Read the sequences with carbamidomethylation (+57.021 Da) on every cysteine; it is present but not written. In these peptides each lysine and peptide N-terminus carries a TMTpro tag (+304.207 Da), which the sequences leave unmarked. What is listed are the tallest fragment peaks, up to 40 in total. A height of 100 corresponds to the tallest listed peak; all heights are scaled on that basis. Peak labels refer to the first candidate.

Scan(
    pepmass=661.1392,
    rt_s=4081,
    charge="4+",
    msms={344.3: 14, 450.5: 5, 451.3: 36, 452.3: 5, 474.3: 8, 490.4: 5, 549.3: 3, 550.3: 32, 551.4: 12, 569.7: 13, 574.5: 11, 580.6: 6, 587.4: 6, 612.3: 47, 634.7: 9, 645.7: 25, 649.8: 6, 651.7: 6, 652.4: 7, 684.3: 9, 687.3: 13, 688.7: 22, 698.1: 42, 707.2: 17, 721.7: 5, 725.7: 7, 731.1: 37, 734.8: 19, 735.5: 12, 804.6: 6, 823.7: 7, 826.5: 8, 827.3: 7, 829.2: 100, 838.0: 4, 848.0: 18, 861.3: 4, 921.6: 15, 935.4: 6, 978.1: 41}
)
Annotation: 451.3 y1+; 550.3 y2+; 687.3 y3+; 344.3 y3++; 474.3 y5++; 587.4 y7++; 569.7 y9+++; 645.7 y11+++; 707.2 b4+; 935.4 b6+; 734.8 b8++; 848.0 b10++; 921.6 b11++; 978.1 b12++; 698.1 b13+++; 731.1 b14+++; 684.3 b7++ or y12+++; 452.3 y1+ isotope; 551.4 y2+ isotope
Top hit: SSLDLDKTPEFLHVK
Match probability: 99%
Competing matches: -
Modified residues: only the fixed ones; Molecular formula: C102[13C]21H200N22[15N]6O34; Theoretical neutral mass: 2640.5308 Da; Mass error: -1.2 ppm; Backbone bonds with an ion: 8 of 14; From protein: Nebulette (NEBL, O76041); Species: Homo sapiens; Neutral mass: 2640.528 Da

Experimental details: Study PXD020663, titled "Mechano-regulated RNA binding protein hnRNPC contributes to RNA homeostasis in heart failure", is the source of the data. Source species: Homo sapiens. Peptides were generated by digestion with trypsin. Instrument: Orbitrap Fusion Lumos, CID. Fragment m/z values are accurate only to about 0.5.